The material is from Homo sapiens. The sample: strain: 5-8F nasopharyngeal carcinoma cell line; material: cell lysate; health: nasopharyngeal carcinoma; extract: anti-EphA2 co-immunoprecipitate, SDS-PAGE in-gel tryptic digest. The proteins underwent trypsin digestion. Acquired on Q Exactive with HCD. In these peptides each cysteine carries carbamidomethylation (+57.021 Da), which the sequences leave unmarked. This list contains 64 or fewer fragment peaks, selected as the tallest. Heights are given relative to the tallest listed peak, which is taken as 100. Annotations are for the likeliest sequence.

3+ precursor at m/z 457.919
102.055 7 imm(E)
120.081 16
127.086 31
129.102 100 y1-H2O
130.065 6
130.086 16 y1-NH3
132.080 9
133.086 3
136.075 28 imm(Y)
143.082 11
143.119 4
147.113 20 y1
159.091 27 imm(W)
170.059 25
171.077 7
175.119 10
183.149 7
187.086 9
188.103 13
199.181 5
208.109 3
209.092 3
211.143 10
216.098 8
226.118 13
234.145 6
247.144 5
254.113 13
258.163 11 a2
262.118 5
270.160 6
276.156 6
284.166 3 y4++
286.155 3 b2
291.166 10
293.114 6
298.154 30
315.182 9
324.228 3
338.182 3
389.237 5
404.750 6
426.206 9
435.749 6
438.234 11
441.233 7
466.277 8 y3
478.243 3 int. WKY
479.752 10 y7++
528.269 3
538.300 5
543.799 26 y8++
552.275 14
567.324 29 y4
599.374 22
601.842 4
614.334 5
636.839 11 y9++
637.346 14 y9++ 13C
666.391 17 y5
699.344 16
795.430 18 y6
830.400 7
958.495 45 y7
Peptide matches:
* VWKYEVTYRK	high
Mods: none | Backbone bonds with an ion: 8 of 9 | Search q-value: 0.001 | From protein: Ephrin type-A receptor 2 (EPHA2, P29317) | Species: Homo sapiens | Order not shown by the fragments: Y8-R9
Probably mixed in: NTFNFGSK, charge 2, m/z 457.72; its peaks: 216.098 [b2], 234.145 [y2], 291.166 [y3], 438.234 [y4], 552.275 [y5], 699.344 [y6]